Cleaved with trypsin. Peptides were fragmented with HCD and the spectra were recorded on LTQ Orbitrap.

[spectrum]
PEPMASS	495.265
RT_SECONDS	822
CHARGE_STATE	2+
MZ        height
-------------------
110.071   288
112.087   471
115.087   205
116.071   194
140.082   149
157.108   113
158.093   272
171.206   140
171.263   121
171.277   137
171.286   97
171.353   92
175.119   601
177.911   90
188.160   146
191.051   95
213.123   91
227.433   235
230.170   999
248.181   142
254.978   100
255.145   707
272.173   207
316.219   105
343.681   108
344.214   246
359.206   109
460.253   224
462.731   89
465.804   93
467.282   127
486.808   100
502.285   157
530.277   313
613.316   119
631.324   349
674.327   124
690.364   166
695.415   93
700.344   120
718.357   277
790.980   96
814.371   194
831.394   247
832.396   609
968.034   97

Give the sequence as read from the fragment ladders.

Given a precursor m/z of 495.265 and a charge of 2+, the neutral mass equals 988.515 Da.

Take water plus a proton (19.018) as the start and read the y series from the C-terminus:
y1 175.119: +156.101 = R
y2 272.173: +97.054 = P
y3 359.206: +87.033 = S
y4 460.253: +101.047 = T
Subtract the last y ion from the whole peptide (MH+): 529.27 = possibly H + Y, or N + W, after taking off the terminal +229.16

In the b series, reading runs from the N-terminus and begins at a proton (1.007):
b1 344.214: +343.207 = N with the terminal +229.16
b 530.277: +186.063 = possibly W, or A + D, or E + G
b 631.324: +101.047 = T
b 718.357: +87.033 = S
From the final b ion to the whole peptide (MH+ minus water): 253.16 = possibly P + R

That gives [TMT6plex]-N(186.063 Da)TSPR; these steps do not settle the rest.

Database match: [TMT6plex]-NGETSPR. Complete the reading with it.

GE weighs 186.064, for the gap of 186.063.
Whole peptide: calculated 988.514 Da, measured 988.515.

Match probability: 0.95
Peak identities: 112.087 = imm. R-NH3 | 157.108 = y1-H2O | 158.093 = y1-NH3 | 175.119 = y1 | 230.170 = whole tag | 255.145 = y2-NH3 | 272.173 = y2 | 316.219 = a1 | 344.214 = b1 | 359.206 = y3 | 460.253 = y4 | 502.285 = a3 | 530.277 = b3 | 613.316 = b4-H2O | 631.324 = b4 | 690.364 = a5 | 700.344 = b5-H2O | 718.357 = b5